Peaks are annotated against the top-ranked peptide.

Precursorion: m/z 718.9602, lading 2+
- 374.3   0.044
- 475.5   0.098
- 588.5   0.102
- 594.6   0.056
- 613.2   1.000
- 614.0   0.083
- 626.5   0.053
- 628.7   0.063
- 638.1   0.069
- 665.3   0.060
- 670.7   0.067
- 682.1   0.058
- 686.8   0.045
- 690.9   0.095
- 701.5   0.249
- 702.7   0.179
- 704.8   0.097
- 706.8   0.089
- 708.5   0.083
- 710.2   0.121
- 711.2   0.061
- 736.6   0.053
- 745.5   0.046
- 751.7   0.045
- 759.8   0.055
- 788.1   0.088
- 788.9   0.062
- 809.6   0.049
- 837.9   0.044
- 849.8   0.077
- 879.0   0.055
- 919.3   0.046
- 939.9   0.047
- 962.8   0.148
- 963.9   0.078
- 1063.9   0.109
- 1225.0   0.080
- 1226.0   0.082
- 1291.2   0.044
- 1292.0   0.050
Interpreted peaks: 374.3 [y3 +QVK], 475.5 [y4 +T], 588.5 [y5 +I], 701.5 [y6 +I], 1225.0 [y11], 613.2 [y11^2+], 736.6 [b7], 849.8 [b8 +I], 962.8 [b9 +I], 1063.9 [b10 +T], 708.5 [a7], 710.2 [p-H2O^2+], 963.9 [b9 M+1]
What it could be: {"IVPELLAIITQVK": "near certain"}
Modified residues: none
Monoisotopic mass: 1435.9014 Da
Cleavages seen: 5 of 12
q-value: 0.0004
Precursor neutral mass: 1435.906 Da

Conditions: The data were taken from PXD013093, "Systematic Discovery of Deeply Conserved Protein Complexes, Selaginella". Sample source (organism): Selaginella moellendorffii. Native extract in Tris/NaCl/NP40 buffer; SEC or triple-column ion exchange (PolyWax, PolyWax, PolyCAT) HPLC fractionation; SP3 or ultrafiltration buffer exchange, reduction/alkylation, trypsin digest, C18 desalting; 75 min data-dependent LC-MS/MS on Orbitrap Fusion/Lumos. The protease used was trypsin. Tandem mass spectra were obtained on Orbitrap Fusion Lumos. MS2 resolution: low (0.5 m/z tolerance).